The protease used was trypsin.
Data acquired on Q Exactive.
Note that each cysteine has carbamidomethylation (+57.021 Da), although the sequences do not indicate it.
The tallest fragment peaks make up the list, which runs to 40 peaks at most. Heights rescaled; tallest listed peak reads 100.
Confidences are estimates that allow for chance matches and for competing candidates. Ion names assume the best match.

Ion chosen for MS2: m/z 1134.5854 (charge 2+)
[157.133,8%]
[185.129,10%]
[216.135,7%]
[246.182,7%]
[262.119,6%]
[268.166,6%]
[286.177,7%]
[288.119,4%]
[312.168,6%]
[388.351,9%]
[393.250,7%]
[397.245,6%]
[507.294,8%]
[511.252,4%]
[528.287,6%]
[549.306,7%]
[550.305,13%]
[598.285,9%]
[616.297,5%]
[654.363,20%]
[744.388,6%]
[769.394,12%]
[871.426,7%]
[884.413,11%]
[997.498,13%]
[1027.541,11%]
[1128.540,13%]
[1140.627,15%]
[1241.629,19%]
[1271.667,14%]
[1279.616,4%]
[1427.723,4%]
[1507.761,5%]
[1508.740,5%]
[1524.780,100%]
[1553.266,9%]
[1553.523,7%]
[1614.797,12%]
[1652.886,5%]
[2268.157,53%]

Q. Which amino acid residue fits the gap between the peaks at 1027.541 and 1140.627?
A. gap=113.086; residue=leucine or isoleucine (L/I); residue mass=113.084

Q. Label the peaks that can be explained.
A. 246.182 is y2 +VK; 393.250 is y3 +F; 507.294 is y4 +N; 654.363 is y5 +F; 769.394 is y6 +D; 884.413 is y7 +D; 997.498 is y8 +I; 1128.540 is y9 +M; 1241.629 is y10 +L; 1427.723 is y12 +SV; 1524.780 is y13 +P; 1652.886 is y14 +K; 185.129 is b2 +AL; 286.177 is b3 +T; 616.297 is b7; 744.388 is b8 +K; 1027.541 is b11 +PSV; 1140.627 is b12 +L; 1271.667 is b13 +M; 1614.797 is b16 +IDD; 1507.761 is y13-NH3; 268.166 is b3-H2O; 511.252 is b6-H2O; 598.285 is b7-H2O; 157.133 is a2; 2268.157 is parent; 216.135 is internal-SK; 262.119 is internal-FN; 288.119 is internal-TEG; 397.245 is internal-PSVL; 528.287 is internal-PSVLM

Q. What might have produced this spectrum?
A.
1) ALTEGGSKPSVLMIDDFNFVK | firm

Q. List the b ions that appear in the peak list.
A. b2, b3, b7, b8, b11, b12, b13 and b16.

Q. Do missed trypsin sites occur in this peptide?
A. None.

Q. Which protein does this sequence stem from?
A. Uncharacterized protein (FUT82_09835, A0A0B7GVI6, Treponema phagedenis), residues 121 to 141.